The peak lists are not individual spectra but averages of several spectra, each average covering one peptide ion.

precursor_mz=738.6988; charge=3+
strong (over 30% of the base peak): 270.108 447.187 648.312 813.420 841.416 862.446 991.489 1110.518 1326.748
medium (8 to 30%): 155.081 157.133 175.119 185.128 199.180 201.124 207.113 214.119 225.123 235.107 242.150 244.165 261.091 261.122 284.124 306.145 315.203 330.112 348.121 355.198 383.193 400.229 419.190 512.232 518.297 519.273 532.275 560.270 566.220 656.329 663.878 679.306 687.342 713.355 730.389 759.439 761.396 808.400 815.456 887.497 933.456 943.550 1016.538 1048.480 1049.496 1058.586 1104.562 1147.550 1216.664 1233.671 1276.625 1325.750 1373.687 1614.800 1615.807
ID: ALERGEGQPGDIETLEQLCR [almost certain, 99%]
Molecular formula: C91H152N28O34S
Cleavages seen: 12 of 19
Protein match: NADH-quinone oxidoreductase subunit F (nuoF, P31979)
Location: 370-389
Protein's organism: Escherichia coli
Stretches of unproven order: A1-L2, E3-E6, G10-D11, Q17-C19
Matched peaks:
157.133,a2
175.119,y1
185.128,b2
270.108,int PGD
383.193,int PGDI
512.232,int PGDIE
519.273,y4
648.312,y5
656.329,b6
687.342,y12^2
713.355,b7
761.396,y6
813.420,a8
841.416,b8
862.446,y7
991.489,y8
1104.562,y9
1110.518,b11
1276.625,y11
1373.687,y12

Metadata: Biological source: Escherichia coli. Fragmentation type: HCD.